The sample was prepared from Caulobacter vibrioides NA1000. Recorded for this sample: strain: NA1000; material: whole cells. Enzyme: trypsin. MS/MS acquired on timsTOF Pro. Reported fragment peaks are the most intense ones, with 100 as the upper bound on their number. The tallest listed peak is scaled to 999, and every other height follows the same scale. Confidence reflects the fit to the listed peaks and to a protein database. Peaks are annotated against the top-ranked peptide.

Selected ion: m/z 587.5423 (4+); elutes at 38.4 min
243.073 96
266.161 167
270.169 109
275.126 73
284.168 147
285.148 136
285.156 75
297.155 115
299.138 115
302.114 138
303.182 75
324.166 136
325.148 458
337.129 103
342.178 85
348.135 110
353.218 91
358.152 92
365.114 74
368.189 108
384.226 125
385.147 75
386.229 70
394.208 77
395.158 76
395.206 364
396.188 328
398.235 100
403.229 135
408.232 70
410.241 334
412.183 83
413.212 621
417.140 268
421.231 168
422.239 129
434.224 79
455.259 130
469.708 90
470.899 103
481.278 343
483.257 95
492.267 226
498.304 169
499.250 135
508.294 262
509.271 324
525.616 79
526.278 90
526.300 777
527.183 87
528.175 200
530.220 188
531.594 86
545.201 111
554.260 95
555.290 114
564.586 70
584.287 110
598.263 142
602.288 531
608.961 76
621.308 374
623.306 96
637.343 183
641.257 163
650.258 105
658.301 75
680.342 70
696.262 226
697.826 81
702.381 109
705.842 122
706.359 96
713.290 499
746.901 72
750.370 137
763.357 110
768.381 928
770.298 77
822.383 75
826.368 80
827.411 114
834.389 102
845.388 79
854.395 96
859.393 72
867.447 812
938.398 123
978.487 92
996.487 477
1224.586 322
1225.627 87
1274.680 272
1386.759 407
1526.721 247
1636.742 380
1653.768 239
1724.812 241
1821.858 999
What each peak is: y2-H2O at 266.161 | internal-HH at 275.126 | y2 at 284.168 | internal-AAAA at 285.156 | internal-PAQ at 297.155 | internal-DW at 302.114 | b4-H2O at 324.166 | b4-NH3 at 325.148 | b4 at 342.178 | internal-AALP at 353.218 | b5-H2O at 395.206 | b5-NH3 at 396.188 | internal-LPAQ at 410.241 | internal-PAQD at 412.183 | b5 at 413.212 | internal-DWD at 417.140 | y3 at 421.231 | y7^2 at 434.224 | y11^3 at 470.899 | y4 at 492.267 | a6 at 498.304 | b6-H2O at 508.294 | b6-NH3 at 509.271 | b6 at 526.300 | internal-DWDI at 530.220 | internal-QDWD at 545.201 | y9^2 at 555.290 | internal-PAQDW at 598.263 | y5 at 621.308 | y11^2 at 705.842 | internal-PAQDWD at 713.290 | y6-H2O at 750.370 | y12^2 at 763.357 | y6 at 768.381 | y14-NH3^2 at 854.395 | y7 at 867.447 | y8-H2O at 978.487 | y8 at 996.487 | y10 at 1224.586 | y13-NH3 at 1636.742 | y13 at 1653.768 | y14 at 1724.812 | y15 at 1821.858
Best match: QAAAALPAQDWDIEVFEAHHK
Probability: 99%
Chemical formula: C106H155N29O32
Calculated mass: 2346.1393 Da
Precursor error: +0.3 ppm
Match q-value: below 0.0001
Species: Caulobacter vibrioides
Observed mass: 2346.140 Da